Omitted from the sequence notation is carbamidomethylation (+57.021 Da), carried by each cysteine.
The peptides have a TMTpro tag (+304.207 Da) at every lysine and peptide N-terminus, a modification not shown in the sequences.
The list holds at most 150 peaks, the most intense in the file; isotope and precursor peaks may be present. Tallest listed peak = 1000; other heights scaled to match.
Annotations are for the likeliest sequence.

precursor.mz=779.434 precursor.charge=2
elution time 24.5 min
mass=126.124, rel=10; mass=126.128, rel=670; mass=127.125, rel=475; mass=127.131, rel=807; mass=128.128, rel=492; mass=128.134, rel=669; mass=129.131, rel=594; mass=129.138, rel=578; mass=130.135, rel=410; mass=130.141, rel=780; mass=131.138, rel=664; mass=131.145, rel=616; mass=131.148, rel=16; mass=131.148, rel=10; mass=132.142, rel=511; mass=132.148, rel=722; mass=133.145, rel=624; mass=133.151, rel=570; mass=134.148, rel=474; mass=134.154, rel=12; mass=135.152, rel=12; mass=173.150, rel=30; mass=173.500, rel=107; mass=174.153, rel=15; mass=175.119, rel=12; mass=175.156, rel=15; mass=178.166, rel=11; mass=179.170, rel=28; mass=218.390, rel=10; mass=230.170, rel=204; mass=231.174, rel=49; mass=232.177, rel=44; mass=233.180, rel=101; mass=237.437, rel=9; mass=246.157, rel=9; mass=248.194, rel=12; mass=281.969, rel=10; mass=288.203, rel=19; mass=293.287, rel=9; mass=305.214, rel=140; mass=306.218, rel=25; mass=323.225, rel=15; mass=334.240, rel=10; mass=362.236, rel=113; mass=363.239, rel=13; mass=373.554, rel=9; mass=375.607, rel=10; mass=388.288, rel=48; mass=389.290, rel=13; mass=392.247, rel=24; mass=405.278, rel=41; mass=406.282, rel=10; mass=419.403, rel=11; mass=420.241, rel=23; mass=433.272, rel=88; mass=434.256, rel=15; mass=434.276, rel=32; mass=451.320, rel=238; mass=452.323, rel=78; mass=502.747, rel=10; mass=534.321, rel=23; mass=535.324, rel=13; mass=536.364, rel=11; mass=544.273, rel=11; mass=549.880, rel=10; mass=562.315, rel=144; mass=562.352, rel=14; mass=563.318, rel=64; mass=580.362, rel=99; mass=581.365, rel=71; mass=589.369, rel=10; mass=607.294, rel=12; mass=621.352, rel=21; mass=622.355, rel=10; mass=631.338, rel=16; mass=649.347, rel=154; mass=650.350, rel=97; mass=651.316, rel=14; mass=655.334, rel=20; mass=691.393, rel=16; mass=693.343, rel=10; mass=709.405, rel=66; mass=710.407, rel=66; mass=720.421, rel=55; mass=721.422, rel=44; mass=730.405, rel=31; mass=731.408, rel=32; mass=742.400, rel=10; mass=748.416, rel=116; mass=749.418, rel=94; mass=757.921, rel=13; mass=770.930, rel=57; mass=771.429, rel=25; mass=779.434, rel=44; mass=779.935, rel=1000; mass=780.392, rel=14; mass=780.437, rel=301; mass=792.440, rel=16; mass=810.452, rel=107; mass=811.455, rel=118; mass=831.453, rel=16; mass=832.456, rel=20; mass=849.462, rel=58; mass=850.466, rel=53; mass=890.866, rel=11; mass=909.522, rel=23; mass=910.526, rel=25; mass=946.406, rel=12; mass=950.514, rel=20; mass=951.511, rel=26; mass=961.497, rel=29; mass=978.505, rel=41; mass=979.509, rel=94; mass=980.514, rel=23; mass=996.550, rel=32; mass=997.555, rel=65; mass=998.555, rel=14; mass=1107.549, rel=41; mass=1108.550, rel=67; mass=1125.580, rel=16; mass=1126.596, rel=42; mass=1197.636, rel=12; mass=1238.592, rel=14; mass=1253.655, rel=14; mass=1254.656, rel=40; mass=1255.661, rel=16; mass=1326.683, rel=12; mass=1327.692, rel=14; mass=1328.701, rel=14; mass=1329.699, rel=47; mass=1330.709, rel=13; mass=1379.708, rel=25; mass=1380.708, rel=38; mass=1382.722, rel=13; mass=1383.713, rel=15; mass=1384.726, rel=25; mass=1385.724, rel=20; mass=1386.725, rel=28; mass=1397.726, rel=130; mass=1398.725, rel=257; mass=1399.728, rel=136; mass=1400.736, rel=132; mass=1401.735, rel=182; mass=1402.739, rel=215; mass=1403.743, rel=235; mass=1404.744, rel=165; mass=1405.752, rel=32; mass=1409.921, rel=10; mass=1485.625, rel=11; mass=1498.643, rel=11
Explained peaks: 126.124 tag reporter; 126.128 tag reporter; 127.125 tag reporter; 127.131 tag reporter; 128.128 tag reporter; 128.134 tag reporter; 129.131 tag reporter; 129.138 tag reporter; 130.135 tag reporter; 130.141 tag reporter; 131.138 tag reporter; 131.145 tag reporter; 131.148 tag reporter; 131.148 tag reporter; 132.142 tag reporter; 132.148 tag reporter; 133.145 tag reporter; 133.151 tag reporter; 134.148 tag reporter; 134.154 tag reporter; 135.152 tag reporter; 305.214 cleaved tag; 306.218 cleaved tag+i; 334.240 a1; 362.236 b1; 363.239 b1+i; 405.278 a2; 406.282 a2+i; 433.272 b2; 434.276 b2+i; 451.320 y1; 452.323 y1+i; 534.321 a3; 535.324 a3+i; 562.315 b3; 562.352 y2-H2O; 563.318 b3+i; 580.362 y2; 581.365 y2+i; 621.352 a4; 622.355 a4+i; 631.338 b4-H2O; 649.347 b4; 650.350 b4+i; 691.393 y3-H2O; 709.405 y3; 720.421 a5; 721.422 a5+i; 730.405 b5-H2O; 748.416 b5; 749.418 b5+i; 779.434 prec^2; 792.440 y4-H2O; 810.452 y4; 831.453 b6-H2O; 849.462 b6; 850.466 b6+i; 909.522 y5; 910.526 y5+i; 950.514 a7; 978.505 b7; 996.550 y6; 1107.549 b8
ID: GAESVTEEK
Match probability: 99%
Modified residues: only the fixed ones
Monoisotopic mass: 1556.8543 Da
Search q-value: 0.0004
Observed mass: 1556.853 Da

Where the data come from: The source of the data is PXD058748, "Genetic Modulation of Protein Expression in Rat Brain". This one is from Rattus norvegicus. The peptides come from proteins digested with trypsin. Acquisition: HCD on Orbitrap Fusion.